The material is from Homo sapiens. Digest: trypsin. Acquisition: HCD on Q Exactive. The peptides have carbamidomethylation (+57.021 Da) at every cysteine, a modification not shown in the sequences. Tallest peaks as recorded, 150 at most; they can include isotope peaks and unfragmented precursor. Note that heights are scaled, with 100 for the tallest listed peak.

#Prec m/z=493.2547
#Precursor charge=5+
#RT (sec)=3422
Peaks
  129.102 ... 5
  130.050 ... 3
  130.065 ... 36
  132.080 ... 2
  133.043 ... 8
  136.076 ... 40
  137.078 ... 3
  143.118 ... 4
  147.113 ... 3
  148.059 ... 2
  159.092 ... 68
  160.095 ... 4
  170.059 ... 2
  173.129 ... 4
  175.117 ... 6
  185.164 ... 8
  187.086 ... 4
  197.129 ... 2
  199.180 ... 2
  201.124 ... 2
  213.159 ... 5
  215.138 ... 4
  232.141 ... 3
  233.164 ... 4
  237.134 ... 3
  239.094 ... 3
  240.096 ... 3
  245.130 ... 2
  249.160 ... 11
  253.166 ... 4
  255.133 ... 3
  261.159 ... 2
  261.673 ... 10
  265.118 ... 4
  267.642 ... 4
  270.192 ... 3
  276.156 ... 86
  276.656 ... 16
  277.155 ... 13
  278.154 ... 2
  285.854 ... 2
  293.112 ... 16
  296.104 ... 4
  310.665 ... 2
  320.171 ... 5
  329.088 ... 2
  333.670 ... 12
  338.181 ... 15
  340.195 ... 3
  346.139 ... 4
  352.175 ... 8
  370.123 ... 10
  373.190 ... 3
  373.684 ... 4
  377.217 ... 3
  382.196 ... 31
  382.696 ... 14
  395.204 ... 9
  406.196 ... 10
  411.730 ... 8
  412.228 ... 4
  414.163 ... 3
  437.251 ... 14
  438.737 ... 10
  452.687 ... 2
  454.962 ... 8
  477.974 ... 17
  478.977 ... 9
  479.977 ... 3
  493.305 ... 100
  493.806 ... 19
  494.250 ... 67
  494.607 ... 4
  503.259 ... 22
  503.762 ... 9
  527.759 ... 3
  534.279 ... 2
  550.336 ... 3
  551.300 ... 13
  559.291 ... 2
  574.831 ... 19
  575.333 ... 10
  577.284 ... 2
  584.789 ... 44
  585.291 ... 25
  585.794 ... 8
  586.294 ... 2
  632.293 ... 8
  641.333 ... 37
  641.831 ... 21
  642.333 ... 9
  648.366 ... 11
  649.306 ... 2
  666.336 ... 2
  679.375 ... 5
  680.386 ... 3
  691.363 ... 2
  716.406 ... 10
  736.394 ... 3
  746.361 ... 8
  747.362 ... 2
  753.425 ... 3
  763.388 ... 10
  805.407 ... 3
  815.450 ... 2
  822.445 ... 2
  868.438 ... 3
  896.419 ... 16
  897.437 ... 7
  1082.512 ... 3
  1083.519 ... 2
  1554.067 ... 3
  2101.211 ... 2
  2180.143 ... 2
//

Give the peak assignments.
276.156 -> y4++; 159.092 -> imm. W; 584.789 -> y9++; 136.076 -> imm. Y; 641.333 -> y10++; 382.196 -> y6++; 585.291 -> y9++ M+1; 503.259 -> y8++; 641.831 -> y10++ M+1; 896.419 -> b8; 293.112 -> internal YE; 276.656 -> y4++ M+1; 338.181 -> b3; 437.251 -> b4; 382.696 -> y6++ M+1; 551.300 -> y4; 277.155 -> internal LY; 333.670 -> y5++; 249.160 -> internal LY-CO; 438.737 -> y7++; 406.196 -> internal LYE; 763.388 -> y6; 503.762 -> y8++ M+1; 642.333 -> y10++ M+2; 746.361 -> y6-NH3; 185.164 -> internal VL-CO; 585.794 -> y9++ M+2; 133.043 -> imm. C(cam); 175.117 -> y1; 679.375 -> b6; 320.171 -> b3-H2O; 213.159 -> internal VL; 173.129 -> a2; 160.095 -> imm. W M+1; 265.118 -> internal YE-CO; 373.684 -> y6-NH3++; 267.642 -> y4-NH3++; 1082.512 -> b9; 232.141 -> y2; 868.438 -> a8; 137.078 -> imm. Y M+1; 237.134 -> internal HV; 550.336 -> b5; 255.133 -> y6+++; 736.394 -> b7; 340.195 -> b6++; 586.294 -> y9++ M+3; 666.336 -> y5; 534.279 -> y4-NH3; 201.124 -> b2; 649.306 -> y5-NH3; 1083.519 -> b9 M+1; 747.362 -> y6-NH3 M+1

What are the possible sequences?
{"SLHVLEGCWVLYELPN(+0.98)YRGR": "99%"}

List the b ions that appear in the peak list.
b2, b3, b4, b5, b6, b7, b8 and b9.

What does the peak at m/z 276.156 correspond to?
Assignment for m/z 276.156: y4++, i.e. the last 4 residues (YRGR), charge 2+.

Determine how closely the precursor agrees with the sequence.
The calculated m/z is 493.2515, so the error is +6.4 ppm.

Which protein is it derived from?
Gamma-crystallin C (CRYGC, P07315), residues 123 to 142.